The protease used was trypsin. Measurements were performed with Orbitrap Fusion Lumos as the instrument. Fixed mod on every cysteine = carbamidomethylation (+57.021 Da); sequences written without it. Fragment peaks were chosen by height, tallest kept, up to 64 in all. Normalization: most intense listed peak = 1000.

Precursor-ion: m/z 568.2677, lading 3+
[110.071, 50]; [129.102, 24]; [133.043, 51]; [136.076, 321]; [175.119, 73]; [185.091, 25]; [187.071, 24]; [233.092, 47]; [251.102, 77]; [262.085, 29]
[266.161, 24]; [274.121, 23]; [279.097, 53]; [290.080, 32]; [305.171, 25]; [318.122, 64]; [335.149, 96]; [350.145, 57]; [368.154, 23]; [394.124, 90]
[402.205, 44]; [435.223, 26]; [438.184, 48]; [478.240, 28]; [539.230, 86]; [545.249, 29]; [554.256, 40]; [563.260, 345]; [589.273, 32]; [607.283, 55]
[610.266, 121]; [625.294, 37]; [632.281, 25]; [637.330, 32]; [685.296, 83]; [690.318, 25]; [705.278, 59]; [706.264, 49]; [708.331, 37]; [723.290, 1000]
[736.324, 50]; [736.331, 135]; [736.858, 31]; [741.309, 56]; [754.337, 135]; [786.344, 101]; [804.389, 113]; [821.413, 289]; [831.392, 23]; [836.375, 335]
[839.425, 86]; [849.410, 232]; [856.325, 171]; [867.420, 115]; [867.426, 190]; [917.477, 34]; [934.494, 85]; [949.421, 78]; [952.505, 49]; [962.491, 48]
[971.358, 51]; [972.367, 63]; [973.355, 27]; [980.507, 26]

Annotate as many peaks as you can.
y1 +R: 175.119
y2 +C: 335.149
y4 +EV: 563.260
y5 +C: 723.290
y6 +L: 836.375
y11(2+): 736.858
b3 +ETH: 368.154
b5 +KE: 625.294
b6 +E: 754.337
b7 +I: 867.420
b8 +L: 980.507
y2-NH3: 318.122
y4-H2O: 545.249
y5-H2O: 705.278
y5-NH3: 706.264
b3-H2O: 350.145
b4-H2O: 478.240
b5-H2O: 607.283
b6-H2O: 736.324
b7-H2O: 849.410
b8-H2O: 962.491
a7: 839.425
a8: 952.505
internal-CE-CO: 262.085
internal-HK: 266.161
internal-LC: 274.121
internal-CE: 290.080
immonium H: 110.071
immonium C(cam): 133.043

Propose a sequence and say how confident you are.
{"ETHKEEILCEVCR": "99%"}

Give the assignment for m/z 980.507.
m/z 980.507, ion b8, the first 8 residues (ETHKEEIL), charge 1+.

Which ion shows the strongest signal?
The m/z 723.290 peak is y5, meaning the last 5 residues (CEVCR), charge 1+.

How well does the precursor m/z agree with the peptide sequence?
theoretical_mz=568.2678; error=-0.1 ppm.